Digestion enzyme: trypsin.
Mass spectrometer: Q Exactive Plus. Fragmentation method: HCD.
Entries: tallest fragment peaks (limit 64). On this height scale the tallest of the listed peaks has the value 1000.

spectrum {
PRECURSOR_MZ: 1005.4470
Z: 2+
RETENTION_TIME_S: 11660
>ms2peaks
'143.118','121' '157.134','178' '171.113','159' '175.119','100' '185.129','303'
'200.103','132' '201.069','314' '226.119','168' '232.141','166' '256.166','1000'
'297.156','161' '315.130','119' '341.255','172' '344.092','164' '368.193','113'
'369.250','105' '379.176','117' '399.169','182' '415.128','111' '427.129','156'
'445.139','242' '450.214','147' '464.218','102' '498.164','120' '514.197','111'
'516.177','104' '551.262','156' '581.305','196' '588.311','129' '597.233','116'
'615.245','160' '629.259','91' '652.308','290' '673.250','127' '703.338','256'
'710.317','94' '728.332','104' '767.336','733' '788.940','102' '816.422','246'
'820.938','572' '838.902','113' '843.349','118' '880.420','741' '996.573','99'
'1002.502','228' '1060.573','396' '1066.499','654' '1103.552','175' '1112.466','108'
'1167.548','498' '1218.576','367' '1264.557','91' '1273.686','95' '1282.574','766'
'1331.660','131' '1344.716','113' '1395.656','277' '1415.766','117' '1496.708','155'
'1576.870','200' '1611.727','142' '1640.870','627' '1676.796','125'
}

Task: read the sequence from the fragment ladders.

Precursor m/z 1005.4470, charge 2+, neutral mass 2008.879 Da.

The y ions, taken from the C-terminus, build up from water plus a proton (19.018):
y1 175.119: +156.101 = R
y2 232.141: +57.022 = G
y3 379.176: +147.035 = M(+15.99)
y4 450.214: +71.038 = A
y5 551.262: +101.048 = T
y6 652.308: +101.046 = T
y7 767.336: +115.028 = D
y8 880.420: +113.084 = L/I
y9 1066.499: +186.079 = W
y10 1167.548: +101.049 = T
y11 1282.574: +115.026 = D
y12 1395.656: +113.082 = L/I
y13 1496.708: +101.052 = T
y14 1611.727: +115.019 = D
Delta (MH+ - last y): 398.16 = a stretch that the mass alone does not identify

b ladder from the N-terminus, baseline proton = 1.007:
b2 171.113: +170.106 = maybe A + V, or G + L/I; order not shown
b3 399.169: +228.056 = C(+125.05)
b4 514.197: +115.028 = D
b5 615.245: +101.048 = T
b6 728.332: +113.087 = L/I
b7 843.349: +115.017 = D

So far the sequence reads [170.106]C[+125.0477]DTLDTWLDTTAM[+15.9949]GR, with masses in place of the unread parts. Mass does not tell L from I, so L stands for either.

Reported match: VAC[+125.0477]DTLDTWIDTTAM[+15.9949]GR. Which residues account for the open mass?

VA accounts for the 170.106 gap (calc. 170.106).
Whole peptide: calculated 2008.887 Da, measured 2008.879.

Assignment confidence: 99%
Peak annotations:
- 143.118: a2
- 171.113: b2
- 175.119: y1
- 232.141: y2
- 344.092: internal C[+125.0477]D
- 379.176: y3
- 399.169: b3
- 415.128: internal AC[+125.0477]D
- 427.129: internal C[+125.0477]DT-H2O
- 445.139: internal C[+125.0477]DT
- 450.214: y4
- 514.197: b4
- 516.177: internal AC[+125.0477]DT
- 551.262: y5
- 588.311: y6-CH4SO
- 597.233: b5-H2O
- 615.245: b5
- 652.308: y6
- 703.338: y7-CH4SO
- 710.317: b6-H2O
- 728.332: b6
- 767.336: y7
- 816.422: y8-CH4SO
- 843.349: b7
- 880.420: y8
- 1002.502: y9-CH4SO
- 1066.499: y9
- 1103.552: y10-CH4SO
- 1112.466: b9-H2O
- 1167.548: y10
- 1218.576: y11-CH4SO
- 1264.557: y11-H2O
- 1282.574: y11
- 1331.660: y12-CH4SO
- 1395.656: y12
- 1496.708: y13
- 1611.727: y14
Probable co-eluting peptide: AIAIPQAANVGPVELSM[+15.9949]LAK (2+), giving b2 185.129, b3 256.166, b4 369.250, y10 1060.573, y12 1273.686, y13 1344.716, y14 1415.766, y16 1640.870